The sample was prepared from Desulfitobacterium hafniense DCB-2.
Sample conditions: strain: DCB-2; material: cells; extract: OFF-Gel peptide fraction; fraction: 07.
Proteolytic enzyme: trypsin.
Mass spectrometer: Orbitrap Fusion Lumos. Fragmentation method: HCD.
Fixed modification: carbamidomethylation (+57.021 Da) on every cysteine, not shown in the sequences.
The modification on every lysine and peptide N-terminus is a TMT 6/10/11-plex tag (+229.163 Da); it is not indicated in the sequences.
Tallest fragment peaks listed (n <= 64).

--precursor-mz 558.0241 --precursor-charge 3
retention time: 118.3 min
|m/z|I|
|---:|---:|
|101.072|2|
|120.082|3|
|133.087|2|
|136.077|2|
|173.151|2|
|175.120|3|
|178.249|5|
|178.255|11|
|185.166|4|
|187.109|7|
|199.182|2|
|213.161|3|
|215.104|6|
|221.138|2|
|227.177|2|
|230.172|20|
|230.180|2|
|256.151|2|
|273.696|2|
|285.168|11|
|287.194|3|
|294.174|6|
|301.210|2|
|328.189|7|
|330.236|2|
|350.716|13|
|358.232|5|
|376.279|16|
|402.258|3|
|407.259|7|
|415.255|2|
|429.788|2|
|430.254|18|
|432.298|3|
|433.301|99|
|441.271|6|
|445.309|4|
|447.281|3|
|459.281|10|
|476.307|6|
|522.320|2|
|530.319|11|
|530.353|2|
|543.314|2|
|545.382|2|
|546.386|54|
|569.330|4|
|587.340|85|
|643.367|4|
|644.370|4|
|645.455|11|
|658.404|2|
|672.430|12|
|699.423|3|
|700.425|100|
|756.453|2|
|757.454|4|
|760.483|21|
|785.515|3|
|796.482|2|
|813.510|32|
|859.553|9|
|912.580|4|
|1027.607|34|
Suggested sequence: GATQLLVDVLGK (confidence 0.99)
Mods: only the fixed ones | Elemental formula: C70[13C]8H136N16[15N]2O21 | Bonds covered: 11 of 11 | Taxon: Desulfitobacterium hafniense | Measured neutral mass: 1671.050 Da
Annotation:
700.425,b5
433.301,y2
587.340,b4
546.386,y3
1027.607,b8
813.510,b6
760.483,y5
230.172,tag ion
376.279,y1
672.430,a5
645.455,y4
459.281,b3
859.553,y6
328.189,internal LVD
187.109,internal VD-CO
441.271,b3-H2O
215.104,internal VD
358.232,b2
912.580,b7
569.330,b4-H2O
185.166,internal LV-CO
213.161,internal LV
287.194,b1
785.515,a6
199.182,internal LL-CO
796.482,b6-NH3
101.072,Q immonium
227.177,internal LL
330.236,a2
273.696,y3++